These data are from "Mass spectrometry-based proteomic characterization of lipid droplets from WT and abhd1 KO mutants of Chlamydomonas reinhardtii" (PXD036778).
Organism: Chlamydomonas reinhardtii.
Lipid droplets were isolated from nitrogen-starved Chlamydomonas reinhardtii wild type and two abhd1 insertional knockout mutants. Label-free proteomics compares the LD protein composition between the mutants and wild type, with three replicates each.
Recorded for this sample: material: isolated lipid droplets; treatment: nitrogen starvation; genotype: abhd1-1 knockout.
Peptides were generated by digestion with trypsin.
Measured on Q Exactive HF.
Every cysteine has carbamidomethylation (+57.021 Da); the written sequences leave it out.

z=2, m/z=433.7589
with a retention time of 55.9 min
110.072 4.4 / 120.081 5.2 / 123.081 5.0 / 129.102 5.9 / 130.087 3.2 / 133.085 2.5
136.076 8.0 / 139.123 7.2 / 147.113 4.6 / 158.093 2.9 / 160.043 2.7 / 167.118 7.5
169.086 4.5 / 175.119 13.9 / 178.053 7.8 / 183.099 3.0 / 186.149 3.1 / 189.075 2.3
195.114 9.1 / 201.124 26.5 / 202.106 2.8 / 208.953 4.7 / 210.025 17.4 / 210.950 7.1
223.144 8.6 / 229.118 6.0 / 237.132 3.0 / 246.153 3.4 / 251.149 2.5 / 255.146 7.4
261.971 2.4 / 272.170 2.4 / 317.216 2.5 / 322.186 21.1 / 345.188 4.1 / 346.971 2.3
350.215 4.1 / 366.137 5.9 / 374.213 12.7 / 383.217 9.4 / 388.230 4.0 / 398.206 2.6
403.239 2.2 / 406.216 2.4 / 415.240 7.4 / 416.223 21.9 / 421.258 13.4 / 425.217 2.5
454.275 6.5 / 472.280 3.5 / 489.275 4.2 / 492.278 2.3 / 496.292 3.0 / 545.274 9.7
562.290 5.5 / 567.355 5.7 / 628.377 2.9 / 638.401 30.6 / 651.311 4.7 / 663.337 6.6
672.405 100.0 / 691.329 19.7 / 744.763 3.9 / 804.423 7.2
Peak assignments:
147.11 y(1)
317.22 y(3)
454.28 y(4)
567.36 y(5)
638.40 y(6)
229.12 b(2)
129.10 y(1)-H2O
130.09 y(1)-NH3
201.12 a(2)
110.07 Imm-H
Potential peptides:
1. DLALHVAK (80%)
2. other (20%)